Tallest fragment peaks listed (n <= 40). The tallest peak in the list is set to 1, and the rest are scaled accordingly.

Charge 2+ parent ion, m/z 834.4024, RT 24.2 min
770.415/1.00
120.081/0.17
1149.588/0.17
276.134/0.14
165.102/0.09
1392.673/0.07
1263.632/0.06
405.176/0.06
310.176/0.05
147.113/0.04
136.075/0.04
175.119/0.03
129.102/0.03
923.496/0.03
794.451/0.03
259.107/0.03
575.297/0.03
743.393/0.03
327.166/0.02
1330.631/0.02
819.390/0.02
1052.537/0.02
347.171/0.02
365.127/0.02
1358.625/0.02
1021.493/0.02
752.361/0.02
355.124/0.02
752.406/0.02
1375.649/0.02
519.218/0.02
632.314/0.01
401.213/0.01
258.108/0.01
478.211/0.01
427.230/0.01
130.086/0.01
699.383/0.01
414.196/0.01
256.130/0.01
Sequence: FQENPEEGRASIYK - 99%
Modified residues: none
Monoisotopic mass: 1666.7951 Da
Mass error: -2.9 ppm
Explained intensity: 44%
From protein: Flavin-containing monooxygenase 5 (FMO5, P49326)
Protein's organism: Homo sapiens
Assigned peaks:
120.081 → imm(F)
129.102 → y1-H2O
130.086 → y1-NH3
136.075 → imm(Y)
147.113 → y1
258.108 → internal-QE
259.107 → b2-NH3
276.134 → b2
310.176 → y2
405.176 → b3
519.218 → b4
575.297 → y10 2+
632.314 → y11 2+
794.451 → y7
923.496 → y8
1052.537 → y9
1149.588 → y10
1263.632 → y11
1330.631 → a12
1358.625 → b12
1375.649 → y12-NH3
1392.673 → y12

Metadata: Origin (species): Homo sapiens. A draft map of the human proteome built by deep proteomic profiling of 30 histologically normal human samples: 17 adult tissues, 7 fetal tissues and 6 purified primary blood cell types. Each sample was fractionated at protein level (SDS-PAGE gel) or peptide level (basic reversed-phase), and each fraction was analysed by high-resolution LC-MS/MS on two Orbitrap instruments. Peptides were generated by digestion with trypsin. Fragmentation = HCD.